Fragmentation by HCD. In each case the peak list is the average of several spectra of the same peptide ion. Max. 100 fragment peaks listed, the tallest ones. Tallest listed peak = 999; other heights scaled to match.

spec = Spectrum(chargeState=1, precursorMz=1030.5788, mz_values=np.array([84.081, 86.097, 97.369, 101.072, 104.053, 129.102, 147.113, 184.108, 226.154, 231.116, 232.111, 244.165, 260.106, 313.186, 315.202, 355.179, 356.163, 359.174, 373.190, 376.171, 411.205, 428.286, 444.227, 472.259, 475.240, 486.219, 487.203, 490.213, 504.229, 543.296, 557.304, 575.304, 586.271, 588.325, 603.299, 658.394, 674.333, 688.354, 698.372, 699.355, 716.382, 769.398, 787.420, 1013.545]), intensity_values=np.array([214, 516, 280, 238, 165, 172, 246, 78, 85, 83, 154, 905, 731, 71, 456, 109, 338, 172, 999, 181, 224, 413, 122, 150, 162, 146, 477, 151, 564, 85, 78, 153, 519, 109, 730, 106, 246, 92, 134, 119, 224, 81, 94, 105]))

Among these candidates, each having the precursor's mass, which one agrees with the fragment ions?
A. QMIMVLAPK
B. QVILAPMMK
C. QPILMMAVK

A fits best. Ion matches (b and y): 11 for A, 1 for B and 1 for C.

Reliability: 99%
Marked peaks:
m/z 373.190: b3
m/z 244.165: y2
m/z 260.106: b2
m/z 603.299: b5
m/z 504.229: b4
m/z 586.271: b5-NH3
m/z 86.097: immonium L/I
m/z 487.203: b4-NH3
m/z 315.202: y3
m/z 428.286: y4
m/z 147.113: y1
m/z 101.072: a1
m/z 716.382: b6
m/z 84.081: immonium K-NH3
m/z 376.171: int. MIM
m/z 129.102: y1-H2O
m/z 104.053: immonium M
m/z 475.240: int. MIMV
m/z 232.111: a2
m/z 575.304: a5
m/z 486.219: b4-H2O
m/z 698.372: b6-H2O
m/z 699.355: b6-NH3
m/z 658.394: y6
m/z 1013.545: precursor-NH3
m/z 787.420: b7
m/z 226.154: y2-H2O
m/z 231.116: int. MV